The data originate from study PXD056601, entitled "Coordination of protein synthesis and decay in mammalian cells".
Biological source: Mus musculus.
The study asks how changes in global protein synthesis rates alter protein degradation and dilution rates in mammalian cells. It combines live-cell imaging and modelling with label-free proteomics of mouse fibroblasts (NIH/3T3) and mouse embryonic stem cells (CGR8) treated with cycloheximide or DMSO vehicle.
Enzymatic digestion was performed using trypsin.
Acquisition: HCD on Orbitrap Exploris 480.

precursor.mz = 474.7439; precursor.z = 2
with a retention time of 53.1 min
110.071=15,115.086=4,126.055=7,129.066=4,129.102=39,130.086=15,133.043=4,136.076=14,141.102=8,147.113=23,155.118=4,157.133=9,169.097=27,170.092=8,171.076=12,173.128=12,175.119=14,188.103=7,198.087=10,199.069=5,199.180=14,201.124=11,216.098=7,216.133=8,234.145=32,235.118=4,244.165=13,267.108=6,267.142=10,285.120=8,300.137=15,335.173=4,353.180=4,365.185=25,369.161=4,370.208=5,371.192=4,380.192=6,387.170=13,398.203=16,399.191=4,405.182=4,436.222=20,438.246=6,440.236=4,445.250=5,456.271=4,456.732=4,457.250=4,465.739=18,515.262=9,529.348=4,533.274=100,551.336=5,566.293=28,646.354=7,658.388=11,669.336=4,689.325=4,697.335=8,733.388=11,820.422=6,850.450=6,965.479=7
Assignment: QSSLPAMSK [confident]
Mods: none
Monoisotopic mass: 947.4746 Da
Explained intensity: 68%
Backbone bonds with an ion: 8 of 8
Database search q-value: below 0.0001
Source protein: Protein wntless homolog (Wls, Q6DID7)
Position in protein: 411-419
Organism: Mus musculus
Residues whose order the peaks leave open: none
Explained peaks: y1-H2O+ at 129.102, y1-NH3+ at 130.086, internal PA-CO at 141.102, y1+ at 147.113, internal PA at 169.097, internal SL-CO at 173.128, a2+ at 188.103, b2-H2O+ at 198.087, b2-NH3+ at 199.069, internal SL at 201.124, b2+ at 216.098, y2-H2O+ at 216.133, y2+ at 234.145, y5++ at 267.142, b3-H2O+ at 285.120, internal PAM at 300.137, y3+ at 365.185, internal PAMS at 387.170, b4-H2O+ at 398.203, b4-NH3+ at 399.191, y4+ at 436.222, precursor-H2O++ at 465.739, y5-H2O+ at 515.262, y5+ at 533.274, b6-H2O+ at 566.293, y6+ at 646.354, b7-H2O+ at 697.335, y7+ at 733.388, y8+ at 820.422